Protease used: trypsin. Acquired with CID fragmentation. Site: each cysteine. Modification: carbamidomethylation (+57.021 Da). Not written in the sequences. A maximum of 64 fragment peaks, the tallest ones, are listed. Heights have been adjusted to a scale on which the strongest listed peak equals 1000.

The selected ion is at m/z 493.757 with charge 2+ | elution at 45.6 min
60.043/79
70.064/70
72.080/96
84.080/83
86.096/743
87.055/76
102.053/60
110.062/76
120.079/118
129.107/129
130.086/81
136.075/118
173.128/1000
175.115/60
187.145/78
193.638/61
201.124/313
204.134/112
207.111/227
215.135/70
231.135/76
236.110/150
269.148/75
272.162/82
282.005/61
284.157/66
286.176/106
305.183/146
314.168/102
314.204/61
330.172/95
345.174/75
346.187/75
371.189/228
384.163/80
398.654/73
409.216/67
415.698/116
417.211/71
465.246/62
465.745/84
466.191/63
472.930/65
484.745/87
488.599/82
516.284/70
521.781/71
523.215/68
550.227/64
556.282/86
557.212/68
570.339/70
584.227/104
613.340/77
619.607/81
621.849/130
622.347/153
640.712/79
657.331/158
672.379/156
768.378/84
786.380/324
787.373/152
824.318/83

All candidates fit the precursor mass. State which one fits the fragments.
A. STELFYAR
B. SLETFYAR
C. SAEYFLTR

Answer: B (SLETFYAR).

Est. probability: 0.90
Labelled peaks:
409.216	y3+
556.282	y4+
657.331	y5+
786.380	y6+
201.124	b2+
330.172	b3+
768.378	y6-H2O+
173.128	a2+
484.745	precursor-H2O++
86.096	L/I immonium
120.079	F immonium
136.075	Y immonium